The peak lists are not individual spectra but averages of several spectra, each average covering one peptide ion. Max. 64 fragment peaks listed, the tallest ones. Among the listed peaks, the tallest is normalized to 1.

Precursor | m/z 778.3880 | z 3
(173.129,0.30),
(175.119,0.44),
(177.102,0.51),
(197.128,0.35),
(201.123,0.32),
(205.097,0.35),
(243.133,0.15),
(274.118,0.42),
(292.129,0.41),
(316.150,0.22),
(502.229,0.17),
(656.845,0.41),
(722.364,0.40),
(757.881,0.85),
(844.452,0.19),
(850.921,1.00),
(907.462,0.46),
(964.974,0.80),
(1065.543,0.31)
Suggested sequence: GFSIDLWAMPVQRPYN[Deamidated]PNAR
Confidence: uncertain
Close rivals: GFSIDLWAMPVQRPYNPN[Deamidated]AR (outside chance)
Peak labels (top candidate):
(173.129,0.30) "int SI-CO",
(175.119,0.44) "y1",
(177.102,0.51) "a2",
(197.128,0.35) "int PV",
(201.123,0.32) "int SI",
(205.097,0.35) "b2",
(243.133,0.15) "unknown",
(274.118,0.42) "b3-H2O",
(292.129,0.41) "b3",
(316.150,0.22) "int SID",
(502.229,0.17) "b5-H2O",
(656.845,0.41) "y11^2",
(722.364,0.40) "y12^2",
(757.881,0.85) "y13^2",
(844.452,0.19) "unknown",
(850.921,1.00) "y14^2",
(907.462,0.46) "y15^2",
(964.974,0.80) "y16^2",
(1065.543,0.31) "unknown"

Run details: The sample was sourced from Escherichia coli. The data were collected using HCD fragmentation.